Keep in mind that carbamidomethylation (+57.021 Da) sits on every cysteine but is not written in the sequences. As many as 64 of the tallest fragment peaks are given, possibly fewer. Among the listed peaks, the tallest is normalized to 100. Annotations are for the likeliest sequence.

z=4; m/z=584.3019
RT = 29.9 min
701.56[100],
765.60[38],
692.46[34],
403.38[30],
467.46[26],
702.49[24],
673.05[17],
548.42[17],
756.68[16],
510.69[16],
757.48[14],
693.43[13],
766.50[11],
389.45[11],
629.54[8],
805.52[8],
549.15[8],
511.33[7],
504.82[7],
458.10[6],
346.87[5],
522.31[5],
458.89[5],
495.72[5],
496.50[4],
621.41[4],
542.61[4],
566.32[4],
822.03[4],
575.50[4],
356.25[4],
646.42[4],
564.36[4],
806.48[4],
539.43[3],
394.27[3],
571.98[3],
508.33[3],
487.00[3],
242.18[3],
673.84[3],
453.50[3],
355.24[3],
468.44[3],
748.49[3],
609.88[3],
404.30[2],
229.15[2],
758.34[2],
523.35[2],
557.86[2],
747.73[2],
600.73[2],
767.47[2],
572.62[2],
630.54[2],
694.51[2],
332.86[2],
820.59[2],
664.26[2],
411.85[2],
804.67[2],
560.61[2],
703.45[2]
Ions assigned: 389.45 y6++, 629.54 y10++, 673.05 y11++ +S, 701.56 y12++ +G, 765.60 y13++ +Q, 510.69 y13+++, 822.03 y14++ +L, 548.42 y14+++, 508.33 b5+, 621.41 b6+ +L, 692.46 b7+ +A, 805.52 b8+ +L, 403.38 b8++, 467.46 b9++ +Q, 539.43 b11++ +GS, 693.43 b7+ isotope, 806.48 b8+ isotope
Interpretation: THIGVLALQGSVDEHLECLSR
Assignment confidence: firm
Alternatives: none close
Elemental formula: C99H164N30O33S
Mass error: -0.5 ppm
Intensity explained: 62%
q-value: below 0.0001
Protein's organism: Eubacterium limosum
Measured neutral mass: 2333.178 Da

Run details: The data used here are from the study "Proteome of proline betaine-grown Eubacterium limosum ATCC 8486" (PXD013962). The sample was prepared from Eubacterium limosum. The sample: strain: ATCC 8486; material: cells; medium: defined medium with 50 mM proline betaine; treatment: growth substrate proline betaine. Cleaved with trypsin. Instrument = Orbitrap Fusion. MS2 resolution: low (0.5 m/z tolerance).